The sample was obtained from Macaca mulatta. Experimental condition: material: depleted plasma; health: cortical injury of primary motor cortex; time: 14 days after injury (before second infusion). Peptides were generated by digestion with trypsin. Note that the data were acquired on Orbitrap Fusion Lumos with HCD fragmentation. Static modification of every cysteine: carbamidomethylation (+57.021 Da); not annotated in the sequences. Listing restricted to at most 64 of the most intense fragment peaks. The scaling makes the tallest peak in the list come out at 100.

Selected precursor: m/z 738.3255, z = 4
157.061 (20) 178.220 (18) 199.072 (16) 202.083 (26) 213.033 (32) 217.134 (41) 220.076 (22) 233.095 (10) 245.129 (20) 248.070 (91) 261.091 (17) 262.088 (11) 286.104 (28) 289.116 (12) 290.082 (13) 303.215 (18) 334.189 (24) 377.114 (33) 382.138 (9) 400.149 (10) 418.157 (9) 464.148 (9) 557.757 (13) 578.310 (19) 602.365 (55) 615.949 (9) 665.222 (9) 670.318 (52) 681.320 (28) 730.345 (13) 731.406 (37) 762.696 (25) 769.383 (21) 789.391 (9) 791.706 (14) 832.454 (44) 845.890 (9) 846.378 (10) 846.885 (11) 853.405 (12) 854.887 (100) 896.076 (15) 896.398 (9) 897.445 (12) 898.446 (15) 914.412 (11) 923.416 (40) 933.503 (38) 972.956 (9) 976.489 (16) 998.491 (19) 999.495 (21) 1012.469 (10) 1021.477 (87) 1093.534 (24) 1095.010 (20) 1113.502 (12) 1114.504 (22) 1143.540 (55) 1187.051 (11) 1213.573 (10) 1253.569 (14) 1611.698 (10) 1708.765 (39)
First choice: SCESNSPFPVHPGTAECCTTEGLERK, probability 0.99
Formula: C120H188N36O45S3; Calculated monoisotopic mass: 2949.2691 Da; Matched intensity: 72%; From protein: Vitamin D-binding protein (GC, F6WR51); Position in protein: 111-136; Residues the ladder does not order: S1-C2, P12-E16, G22-E24, R25-K26
Annotation:
854.887,y15^2+
248.070,b2
1021.477,y18^2+
602.365,y5
1143.540,y20^2+
832.454,y7
217.134,internal PF-28
923.416,y16^2+
1708.765,y15
933.503,y8
731.406,y6
377.114,b3
681.320,y18^3+
202.083,internal SN
762.696,y20^3+
1093.534,y9
334.189,internal PVH
220.076,a2
245.129,internal PF
1095.010,y19^2+
578.310,internal PFPVH
303.215,y2
1253.569,y10
791.706,y21^3+
730.345,y19^3+
290.082,internal CE
289.116,internal SNS
846.885,y15-17^2+ iso1
1187.051,y21^2+
262.088,internal CT
914.412,y16-18^2+
846.378,y15-17^2+
1012.469,y18-18^2+
418.157,internal ESNS
665.222,b6
615.949,y16^3+
464.148,b4
972.956,y17^2+
845.890,y15-18^2+